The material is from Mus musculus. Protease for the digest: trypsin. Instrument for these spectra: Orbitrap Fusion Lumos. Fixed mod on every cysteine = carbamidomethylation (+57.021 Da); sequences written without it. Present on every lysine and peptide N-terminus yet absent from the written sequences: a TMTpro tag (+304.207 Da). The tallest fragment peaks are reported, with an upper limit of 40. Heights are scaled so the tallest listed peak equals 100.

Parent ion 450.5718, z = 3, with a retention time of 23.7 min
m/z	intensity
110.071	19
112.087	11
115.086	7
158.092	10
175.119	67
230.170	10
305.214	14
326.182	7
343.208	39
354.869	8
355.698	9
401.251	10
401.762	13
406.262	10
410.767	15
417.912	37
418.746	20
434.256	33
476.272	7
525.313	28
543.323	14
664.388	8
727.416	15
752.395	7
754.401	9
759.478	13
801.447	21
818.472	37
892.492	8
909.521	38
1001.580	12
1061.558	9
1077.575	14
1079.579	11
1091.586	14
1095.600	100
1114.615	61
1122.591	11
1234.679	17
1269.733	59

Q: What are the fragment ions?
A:
175.119,y1 +R
343.208,y3 +PA
434.256,b1 +E
727.416,b3 +HR
158.092,y1-17
326.182,y3-17
525.313,y5-98
818.472,y7-98
355.698,b3-17^2
909.521,b5-98
406.262,a1
543.323,a2
417.912,p-98^3
110.071,H immonium
112.087,R-17 immonium
305.214,tag ion

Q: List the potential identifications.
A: EHRLS(ph)PAR 98%

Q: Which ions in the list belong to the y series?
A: y1 and y3.

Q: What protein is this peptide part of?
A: Myosin light chain kinase, smooth muscle (Mylk, Q6PDN3), residues 598 to 605.

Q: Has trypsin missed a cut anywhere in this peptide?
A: 1, located after R3.

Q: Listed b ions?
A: b1 and b3.